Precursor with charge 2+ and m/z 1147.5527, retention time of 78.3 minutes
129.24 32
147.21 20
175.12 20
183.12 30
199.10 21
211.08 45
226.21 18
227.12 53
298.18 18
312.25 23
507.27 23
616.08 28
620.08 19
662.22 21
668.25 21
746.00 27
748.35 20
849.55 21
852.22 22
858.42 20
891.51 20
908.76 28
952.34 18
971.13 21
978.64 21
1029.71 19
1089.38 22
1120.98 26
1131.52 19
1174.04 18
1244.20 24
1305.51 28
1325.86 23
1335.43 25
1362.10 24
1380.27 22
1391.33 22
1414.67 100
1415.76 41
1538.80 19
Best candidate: M(ox)ANFEASLPDINNLQISEGSK
Posterior probability: 90%
Other candidates: n/a
Precursor mass error: +0.5 ppm
Bonds covered: 6 of 20
Source protein: Protein furry homolog (Fry, E9Q8I9)
Organism: Mus musculus
Precursor neutral mass: 2293.091 Da
Order not shown by the fragments: M1-L8, P9-I11, N12-L14, S17-S20
What each peak is: 129.24 [y1-H2O]; 147.21 [y1]; 507.27 [y5]; 620.08 [y6]; 662.22 [b6-H2O]; 748.35 [y7]; 852.22 [a8]; 1029.71 [y19-H2O++]; 1089.38 [y10]; 1414.67 [y13]; 1415.76 [y13 isotope]

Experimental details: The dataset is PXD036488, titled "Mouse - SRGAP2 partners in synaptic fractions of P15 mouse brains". Organism: Mus musculus. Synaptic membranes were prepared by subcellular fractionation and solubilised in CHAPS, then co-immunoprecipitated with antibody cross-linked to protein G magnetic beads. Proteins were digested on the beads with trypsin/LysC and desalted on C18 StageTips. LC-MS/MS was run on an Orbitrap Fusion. Experimental condition: strain: Swiss; material: brain synaptic membrane fraction; time: postnatal day 15; extract: co-immunoprecipitation, on-bead tryptic digest. The enzyme used for digestion was trypsin. Precursors were fragmented using HCD; instrument: Orbitrap Fusion. Low-resolution MS/MS; allow 0.5 m/z on fragment masses.